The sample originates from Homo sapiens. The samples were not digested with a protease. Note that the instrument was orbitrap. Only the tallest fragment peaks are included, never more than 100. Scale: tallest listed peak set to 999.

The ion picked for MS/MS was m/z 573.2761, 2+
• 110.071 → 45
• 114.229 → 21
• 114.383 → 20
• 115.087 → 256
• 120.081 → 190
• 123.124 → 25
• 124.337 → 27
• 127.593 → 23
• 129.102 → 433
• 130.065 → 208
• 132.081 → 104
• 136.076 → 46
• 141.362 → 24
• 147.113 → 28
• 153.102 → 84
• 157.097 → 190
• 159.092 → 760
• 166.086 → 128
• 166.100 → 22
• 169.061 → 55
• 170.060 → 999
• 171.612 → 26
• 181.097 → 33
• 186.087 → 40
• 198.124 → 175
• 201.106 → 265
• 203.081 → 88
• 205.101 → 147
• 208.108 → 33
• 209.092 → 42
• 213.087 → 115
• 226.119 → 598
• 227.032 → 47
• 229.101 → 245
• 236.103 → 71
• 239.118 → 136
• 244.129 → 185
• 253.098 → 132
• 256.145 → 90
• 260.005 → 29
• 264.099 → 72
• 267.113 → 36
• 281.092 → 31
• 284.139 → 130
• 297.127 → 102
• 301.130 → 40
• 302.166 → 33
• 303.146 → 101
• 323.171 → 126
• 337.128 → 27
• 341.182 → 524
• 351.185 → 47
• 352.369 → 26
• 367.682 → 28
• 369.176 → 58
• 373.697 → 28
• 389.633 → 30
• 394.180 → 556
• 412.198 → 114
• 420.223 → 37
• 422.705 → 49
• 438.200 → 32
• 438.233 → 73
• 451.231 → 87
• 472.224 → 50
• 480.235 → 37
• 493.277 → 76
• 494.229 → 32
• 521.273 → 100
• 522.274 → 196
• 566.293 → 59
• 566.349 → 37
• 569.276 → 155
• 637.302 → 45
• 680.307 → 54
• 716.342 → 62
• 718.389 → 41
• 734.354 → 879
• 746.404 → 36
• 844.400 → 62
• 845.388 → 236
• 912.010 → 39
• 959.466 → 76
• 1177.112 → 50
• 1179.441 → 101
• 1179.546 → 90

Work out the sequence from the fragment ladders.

The precursor at m/z 573.2761 with charge 2+ has a neutral mass of 1144.538 Da.

Reading from the C-terminal end, the y series starts at water plus a proton (19.018):
y1 166.086: +147.068 = F
y2 297.127: +131.041 = M
y3 394.180: +97.053 = P
y4 522.274: +128.094 = K
y5 637.302: +115.028 = D
y6 734.354: +97.052 = P
y8 959.466: +225.112 = a gap that fits P + Q (order open)
Delta mass, final y ion to intact peptide (MH+): 186.08 = W

b ions: N-terminus first, starting mass one proton (1.007):
b2 284.139: +283.132 = a gap that fits P + W (order open)
b3 412.198: +128.059 = Q

From b 284.139, y 959.466 and the neutral mass: 97.05 = P

The peptide matched here is WPQPDKPMF; its mass is calculated as 1144.538 Da.

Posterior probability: 0.99
What each peak is: 120.08 = immonium F, 159.09 = immonium W, 166.09 = y1, 256.15 = a2, 284.14 = b2, 297.13 = y2, 323.17 = internal-PQP, 341.18 = internal-PDK, 367.68 = y6^2, 394.18 = y3, 412.20 = b3, 422.71 = y7-H2O^2, 438.20 = internal-PQPD, 438.23 = internal-PDKP, 472.22 = internal-DKPM, 480.24 = y8^2, 522.27 = y4, 566.29 = internal-PQPDK, 569.28 = internal-PDKPM, 637.30 = y5, 716.34 = y6-H2O, 734.35 = y6, 844.40 = y7-H2O, 845.39 = y7-NH3, 959.47 = y8